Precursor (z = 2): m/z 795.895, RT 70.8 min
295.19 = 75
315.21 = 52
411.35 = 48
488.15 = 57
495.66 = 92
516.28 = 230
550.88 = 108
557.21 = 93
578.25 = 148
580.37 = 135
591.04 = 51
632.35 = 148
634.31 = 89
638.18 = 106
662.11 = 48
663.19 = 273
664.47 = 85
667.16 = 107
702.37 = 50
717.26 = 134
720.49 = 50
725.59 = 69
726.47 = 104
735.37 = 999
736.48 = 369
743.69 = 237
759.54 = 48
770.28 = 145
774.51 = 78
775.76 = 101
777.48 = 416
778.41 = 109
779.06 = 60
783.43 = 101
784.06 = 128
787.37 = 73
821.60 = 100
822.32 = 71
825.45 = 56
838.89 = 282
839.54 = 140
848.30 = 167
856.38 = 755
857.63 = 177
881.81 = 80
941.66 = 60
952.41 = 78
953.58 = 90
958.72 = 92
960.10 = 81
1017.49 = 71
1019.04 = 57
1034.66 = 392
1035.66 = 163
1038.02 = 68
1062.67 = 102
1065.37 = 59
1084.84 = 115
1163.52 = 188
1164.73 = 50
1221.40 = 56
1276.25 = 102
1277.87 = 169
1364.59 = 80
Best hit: SNIIEWIPMSGSEK
Match confidence: very strong
Modified residues: none; Formula: C70H111N17O23S; From protein: Methyltransferase domain-containing protein (SAMN02745229_02741, A0A1M5ZVN8); Organism: Butyrivibrio fibrisolvens
Assigned peaks: y(6) 638.18, y(7) 735.37, y(8) 848.30, y(9) 1034.66, y(10) 1163.52, b(3) 315.21, b(5) 557.21, b(7) 856.38, b(8) 953.58, y(7)-H2O 717.26, y(9)-NH3 1017.49, b(4)-NH3 411.35, b(6)-NH3 726.47, b(7)-NH3 839.54, y(7) isotope 736.48, y(9) isotope 1035.66

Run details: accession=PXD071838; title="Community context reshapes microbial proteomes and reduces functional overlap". The proteins underwent trypsin digestion. The fragments were produced by CID. Low-resolution MS/MS; allow 0.5 m/z on fragment masses.